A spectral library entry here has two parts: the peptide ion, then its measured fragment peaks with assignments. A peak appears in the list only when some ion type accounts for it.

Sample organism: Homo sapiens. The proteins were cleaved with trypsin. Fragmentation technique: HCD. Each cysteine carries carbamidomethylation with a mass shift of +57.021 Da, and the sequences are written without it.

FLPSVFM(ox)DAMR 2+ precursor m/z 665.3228
(120.082,100%) = imm. F
(157.098,24%) = int(PS-CO)
(158.092,3%) = y1-NH3
(167.082,36%) = int(PS-H2O)
(175.120,26%) = y1
(185.093,35%) = int(PS)
(233.166,51%) = a2
(261.161,10%) = b2
(266.152,30%) = int(PSV-H2O)
(284.162,12%) = int(PSV)
(289.134,4%) = y2-NH3
(306.161,5%) = y2
(377.198,45%) = y3
(431.231,3%) = int(PSVF)
(492.225,16%) = y4
(503.251,3%) = y9-CH4SO²⁺
(535.246,14%) = y9²⁺
(639.261,21%) = y5
(693.298,3%) = int(PSVFM(ox)D)
(722.332,86%) = y6-CH4SO
(786.331,38%) = y6
(821.401,34%) = y7-CH4SO
(885.391,17%) = y7
(908.434,46%) = y8-CH4SO
(972.434,28%) = y8
(1005.485,39%) = y9-CH4SO
(1069.488,15%) = y9
Confidence in the match: 0.99